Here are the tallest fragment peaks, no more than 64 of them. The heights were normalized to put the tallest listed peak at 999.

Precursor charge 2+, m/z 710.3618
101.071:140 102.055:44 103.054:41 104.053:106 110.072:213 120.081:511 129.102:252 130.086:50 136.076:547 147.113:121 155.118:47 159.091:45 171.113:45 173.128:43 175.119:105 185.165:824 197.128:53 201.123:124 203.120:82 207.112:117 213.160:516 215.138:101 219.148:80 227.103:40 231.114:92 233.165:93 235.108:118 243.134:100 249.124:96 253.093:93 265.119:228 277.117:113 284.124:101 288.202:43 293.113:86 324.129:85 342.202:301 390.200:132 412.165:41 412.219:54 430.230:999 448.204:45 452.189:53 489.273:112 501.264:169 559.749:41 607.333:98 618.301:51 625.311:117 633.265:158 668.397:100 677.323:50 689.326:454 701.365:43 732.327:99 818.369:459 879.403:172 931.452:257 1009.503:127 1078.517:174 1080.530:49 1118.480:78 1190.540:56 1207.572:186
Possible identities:
1. VIEFIEGMAPGEK (99%)
Chemical formula: C64H102N14O20S
Monoisotopic mass: 1418.7116 Da
Cleavages seen: 8 of 12
Protein's organism: Nematostella vectensis
Precursor neutral mass: 1418.709 Da
Assignments:
ion	m/z
imm E	102.055
imm M	104.053
imm F	120.081
y(1)-H2O	129.102
y(1)-NH3	130.086
y(1)	147.113
a(2)	185.165
b(2)	213.160
IE-CO internal	215.138
IE internal	243.134
EF-CO internal	249.124
EF internal	277.117
PGE internal	284.124
b(3)	342.202
IEF internal	390.200
y(4)-H2O	412.219
y(4)	430.230
b(4)	489.273
y(5)	501.264
y(7)	689.326
prec-H2O(2+)	701.365
y(8)	818.369
y(9)	931.452
y(10)	1078.517
y(11)-NH3	1190.540
y(11)	1207.572

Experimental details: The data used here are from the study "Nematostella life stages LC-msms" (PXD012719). Sample: Nematostella vectensis. The digestion used trypsin. Mass spectrometer used: Q Exactive. Processing: isotope clusters collapsed and converted to charge 1; other peaks left as measured.